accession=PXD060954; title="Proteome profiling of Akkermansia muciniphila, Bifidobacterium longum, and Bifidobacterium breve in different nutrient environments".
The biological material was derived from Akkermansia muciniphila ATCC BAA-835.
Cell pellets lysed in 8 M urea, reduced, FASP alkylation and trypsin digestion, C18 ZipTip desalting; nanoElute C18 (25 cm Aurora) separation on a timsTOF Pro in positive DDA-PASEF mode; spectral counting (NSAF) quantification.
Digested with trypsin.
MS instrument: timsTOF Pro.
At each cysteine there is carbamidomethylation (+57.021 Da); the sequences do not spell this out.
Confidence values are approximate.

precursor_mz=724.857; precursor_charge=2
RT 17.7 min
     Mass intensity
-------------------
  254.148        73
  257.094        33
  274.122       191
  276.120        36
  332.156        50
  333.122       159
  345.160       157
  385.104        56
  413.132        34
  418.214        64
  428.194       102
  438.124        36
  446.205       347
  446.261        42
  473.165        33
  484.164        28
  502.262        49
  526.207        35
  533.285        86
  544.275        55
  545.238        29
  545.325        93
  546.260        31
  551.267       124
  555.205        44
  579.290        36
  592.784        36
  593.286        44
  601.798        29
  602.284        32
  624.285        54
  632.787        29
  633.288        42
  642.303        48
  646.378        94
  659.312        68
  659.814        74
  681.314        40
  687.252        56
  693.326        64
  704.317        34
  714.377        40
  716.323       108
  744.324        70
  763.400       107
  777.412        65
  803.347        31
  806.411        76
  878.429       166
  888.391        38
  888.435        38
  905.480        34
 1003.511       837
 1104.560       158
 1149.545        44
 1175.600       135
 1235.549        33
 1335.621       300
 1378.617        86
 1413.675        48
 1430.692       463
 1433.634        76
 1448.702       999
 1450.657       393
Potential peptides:
1. ICATPEMLSGELK 99%
Modified residues: only the fixed ones
Formula: C61H105N15O21S2
Theoretical neutral mass: 1447.7051 Da
Bond coverage: 8 of 12
Peak annotations: y9 = 1003.511, b4 = 446.205, y12 = 1335.621, b2 = 274.122, CAT internal = 333.122, y10 = 1104.560, b3 = 345.160, y11 = 1175.600, b4-H2O = 428.194, y6 = 646.378, y5 = 533.285, y12-NH3 2+ = 659.814, y12-H2O 2+ = 659.312, y7 = 777.412, a4 = 418.214, y10-NH3 2+ = 544.275, y9 2+ = 502.262, y4 = 446.261, y8-H2O = 888.435, y11-H2O 2+ = 579.290, b7 = 803.347